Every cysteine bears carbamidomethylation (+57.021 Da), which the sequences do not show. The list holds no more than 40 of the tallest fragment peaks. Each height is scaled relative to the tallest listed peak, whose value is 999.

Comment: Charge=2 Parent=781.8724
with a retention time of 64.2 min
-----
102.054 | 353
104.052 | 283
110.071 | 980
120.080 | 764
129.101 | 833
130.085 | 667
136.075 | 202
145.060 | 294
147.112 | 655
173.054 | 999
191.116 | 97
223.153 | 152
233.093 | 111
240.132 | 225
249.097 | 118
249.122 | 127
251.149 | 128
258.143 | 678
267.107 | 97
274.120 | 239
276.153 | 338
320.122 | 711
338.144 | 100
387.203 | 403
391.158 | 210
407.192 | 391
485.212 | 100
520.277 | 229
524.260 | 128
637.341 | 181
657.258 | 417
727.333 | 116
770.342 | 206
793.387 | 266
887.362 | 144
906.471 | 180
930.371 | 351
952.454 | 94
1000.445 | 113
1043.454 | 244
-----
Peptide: [Carbamyl]-EFAEHICLLMEK (confidence 99%)
Intensity explained: 89%
Source protein: N-acylneuraminate cytidylyltransferase (CMAS, Q8NFW8)
Taxon: Homo sapiens
Neutral mass: 1561.730 Da
Fragment assignments:
102.054	immonium E
104.052	immonium M
110.071	immonium H
120.080	immonium F
129.101	y1-H2O
130.085	y1-NH3
145.060	a1
147.112	y1
173.054	b1
223.153	internal HI-CO
249.097	internal EH-H2O
251.149	internal HI
258.143	y2-H2O
267.107	internal EH
274.120	internal IC
276.153	y2
320.122	b2
338.144	internal AEH
387.203	internal ICL
391.158	b3
407.192	y3
485.212	internal FAEH
520.277	y4
524.260	internal HICL
657.258	b5
770.342	b6
793.387	y6
906.471	y7
930.371	b7
1043.454	b8

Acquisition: The biological material was derived from Homo sapiens. Sample conditions: clinical group: histologically normal; time: adult; material: CD4+ T cells; extract: basic reversed-phase peptide fractionation; method: basic reversed-phase fractionation, LTQ Orbitrap Velos; fraction: 24. Digestion of the proteins employed trypsin. Fragmentation by HCD.